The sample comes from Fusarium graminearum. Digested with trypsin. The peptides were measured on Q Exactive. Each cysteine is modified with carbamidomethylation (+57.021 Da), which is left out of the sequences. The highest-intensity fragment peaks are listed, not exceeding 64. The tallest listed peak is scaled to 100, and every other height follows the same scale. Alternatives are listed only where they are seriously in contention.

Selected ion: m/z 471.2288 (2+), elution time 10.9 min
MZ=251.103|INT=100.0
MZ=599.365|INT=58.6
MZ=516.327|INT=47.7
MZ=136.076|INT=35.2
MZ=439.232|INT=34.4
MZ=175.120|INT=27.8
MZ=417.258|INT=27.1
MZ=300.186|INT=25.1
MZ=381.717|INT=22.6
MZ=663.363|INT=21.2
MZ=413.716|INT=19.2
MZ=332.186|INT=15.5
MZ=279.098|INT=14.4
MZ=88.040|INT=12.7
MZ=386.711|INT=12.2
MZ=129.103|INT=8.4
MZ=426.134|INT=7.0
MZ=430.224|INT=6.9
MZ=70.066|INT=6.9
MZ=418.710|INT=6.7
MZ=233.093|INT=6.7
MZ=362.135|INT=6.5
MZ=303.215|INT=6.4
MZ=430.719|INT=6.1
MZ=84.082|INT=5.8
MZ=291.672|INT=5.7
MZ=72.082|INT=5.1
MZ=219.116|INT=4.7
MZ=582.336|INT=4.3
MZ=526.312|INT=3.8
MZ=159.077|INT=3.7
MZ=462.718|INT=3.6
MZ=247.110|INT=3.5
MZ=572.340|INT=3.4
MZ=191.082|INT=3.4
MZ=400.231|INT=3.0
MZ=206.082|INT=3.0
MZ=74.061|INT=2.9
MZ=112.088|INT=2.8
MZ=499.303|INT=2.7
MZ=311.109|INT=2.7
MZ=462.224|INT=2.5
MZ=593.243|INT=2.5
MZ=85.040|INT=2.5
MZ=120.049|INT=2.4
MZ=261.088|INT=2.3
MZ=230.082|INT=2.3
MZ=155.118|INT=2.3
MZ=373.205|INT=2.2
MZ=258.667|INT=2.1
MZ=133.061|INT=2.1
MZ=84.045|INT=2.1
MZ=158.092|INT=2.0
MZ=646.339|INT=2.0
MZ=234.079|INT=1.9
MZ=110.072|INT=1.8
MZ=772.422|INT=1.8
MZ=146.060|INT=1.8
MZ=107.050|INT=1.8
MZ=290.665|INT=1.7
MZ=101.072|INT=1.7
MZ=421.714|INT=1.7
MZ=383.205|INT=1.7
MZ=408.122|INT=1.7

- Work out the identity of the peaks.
  175.120 (y1 +R), 303.215 (y2 +K), 417.258 (y3 +N), 516.327 (y4 +V), 258.667 (y4(2+)), 663.363 (y5 +M[Oxidation]), 332.186 (y5(2+)), 413.716 (y6(2+) +Y), 279.098 (b2 +DY), 426.134 (b3 +M[Oxidation]), 158.092 (y1-17), 400.231 (y3-17), 499.303 (y4-17), 599.365 (y5-64), 646.339 (y5-17), 300.186 (y5-64(2+)), 381.717 (y6-64(2+)), 261.088 (b2-18), 362.135 (b3-64), 408.122 (b3-18), 88.040 (a1), 251.103 (a2), 439.232 (precursor-64(2+)), 462.224 (precursor-18(2+)), 462.718 (precursor-17(2+)), 219.116 (internal M[Oxidation]V-28), 247.110 (internal M[Oxidation]V), 311.109 (internal YM[Oxidation]), 72.082 (imm. V), 84.082 (imm. K-17), 112.088 (imm. R-17), 136.076 (imm. Y)

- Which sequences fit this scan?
  DYM[Oxidation]VNKR
Confidence: near certain

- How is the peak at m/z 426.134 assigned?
  Identity of m/z 426.134: b3 - the first 3 residues (DYM), charge 1+.